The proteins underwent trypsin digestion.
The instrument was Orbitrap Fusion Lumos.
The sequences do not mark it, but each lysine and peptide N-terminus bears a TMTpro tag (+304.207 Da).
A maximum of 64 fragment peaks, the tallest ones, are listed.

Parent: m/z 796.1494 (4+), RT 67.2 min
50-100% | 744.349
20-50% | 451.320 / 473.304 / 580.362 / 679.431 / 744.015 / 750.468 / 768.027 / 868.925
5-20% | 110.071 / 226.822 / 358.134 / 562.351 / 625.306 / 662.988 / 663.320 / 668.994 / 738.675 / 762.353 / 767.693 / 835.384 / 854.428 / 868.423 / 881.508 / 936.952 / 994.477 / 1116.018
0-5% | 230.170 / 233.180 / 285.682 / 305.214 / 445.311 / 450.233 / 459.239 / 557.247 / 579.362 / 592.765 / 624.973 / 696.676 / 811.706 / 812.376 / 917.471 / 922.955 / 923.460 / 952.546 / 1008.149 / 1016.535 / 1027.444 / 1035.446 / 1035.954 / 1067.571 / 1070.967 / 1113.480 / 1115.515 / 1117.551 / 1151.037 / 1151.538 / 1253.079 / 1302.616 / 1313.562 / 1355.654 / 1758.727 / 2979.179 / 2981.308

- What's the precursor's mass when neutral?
  First m/z − 1.00728, then × 4: 3180.568 Da.

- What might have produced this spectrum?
  PAPMSEAEFRWEHNQDAMAVEK
Reliability: confident

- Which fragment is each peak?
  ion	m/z
Imm-H	110.071
whole tag	305.214
NQD internal	358.134
a2	445.311
y1	451.320
b2	473.304
y2-H2O	562.351
y2	580.362
b13+++	624.973
b14+++	662.988
b14+++ 13C	663.320
y3	679.431
b16+++	744.015
b16+++ 13C	744.349
y4	750.468
b17+++	767.693
b12++	868.423
b12++ 13C	868.925
y5	881.508
b6	917.471
b13++	936.952
y6	952.546
y7	1067.571
b16++	1115.515
b8	1117.551
b17++	1151.037
b17++ 13C	1151.538

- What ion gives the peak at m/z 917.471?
  The peak at m/z 917.471 comes from b6, that is, the first 6 residues (PAPMSE), charge 1+.

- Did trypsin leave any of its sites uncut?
  1 in total, after R10.

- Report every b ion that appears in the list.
  b2, b6, b8, b12, b13, b14, b16 and b17.